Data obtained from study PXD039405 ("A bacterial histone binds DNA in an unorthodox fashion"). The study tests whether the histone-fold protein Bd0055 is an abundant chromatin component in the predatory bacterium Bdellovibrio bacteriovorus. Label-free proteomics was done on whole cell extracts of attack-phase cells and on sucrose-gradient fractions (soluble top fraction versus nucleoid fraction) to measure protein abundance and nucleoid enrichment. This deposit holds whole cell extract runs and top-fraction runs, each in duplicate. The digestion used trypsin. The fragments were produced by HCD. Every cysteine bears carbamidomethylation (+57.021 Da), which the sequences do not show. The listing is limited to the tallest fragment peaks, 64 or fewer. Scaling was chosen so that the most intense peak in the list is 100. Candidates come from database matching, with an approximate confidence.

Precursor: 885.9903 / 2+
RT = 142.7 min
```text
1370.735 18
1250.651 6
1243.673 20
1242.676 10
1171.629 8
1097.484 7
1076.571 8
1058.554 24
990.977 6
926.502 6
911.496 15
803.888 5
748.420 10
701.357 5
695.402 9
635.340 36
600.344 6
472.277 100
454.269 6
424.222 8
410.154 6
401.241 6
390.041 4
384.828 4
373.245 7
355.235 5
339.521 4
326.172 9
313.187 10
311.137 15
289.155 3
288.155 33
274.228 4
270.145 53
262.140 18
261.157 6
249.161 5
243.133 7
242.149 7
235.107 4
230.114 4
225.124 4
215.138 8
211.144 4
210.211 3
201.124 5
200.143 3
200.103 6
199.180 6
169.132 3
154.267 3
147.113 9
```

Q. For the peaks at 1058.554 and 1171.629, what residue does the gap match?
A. Delta = 113.075; match: leucine or isoleucine (L/I) (residue mass 113.084).

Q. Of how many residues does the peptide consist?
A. 15 residues long.

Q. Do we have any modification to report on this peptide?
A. No reportable modification.

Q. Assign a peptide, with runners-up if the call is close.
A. SSLIQALFYLYPIDK (almost certain)

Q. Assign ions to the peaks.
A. 472.28 is y4, 270.15 is b3-H2O, 635.34 is y5, 288.16 is b3, 1058.55 is y8, 1370.74 is y11, 262.14 is y2, 311.14 is internal FY, 313.19 is internal IQA, 748.42 is y6, 1242.68 is y10, 147.11 is y1, 695.40 is b7-H2O, 326.17 is internal PID, 424.22 is internal LFY, 1171.63 is y9, 373.25 is a4, 242.15 is internal IQ, 200.10 is internal QA, 401.24 is b4, 261.16 is internal LF, 454.27 is y4-H2O, 201.12 is internal SL, 355.24 is internal LIQ, 211.14 is internal PI

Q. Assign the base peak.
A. You are looking at y4 at m/z 472.277, which corresponds to the last 4 residues (PIDK), charge 1+.

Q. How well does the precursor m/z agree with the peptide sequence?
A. theoretical_mz=885.9875; error=+3.2 ppm.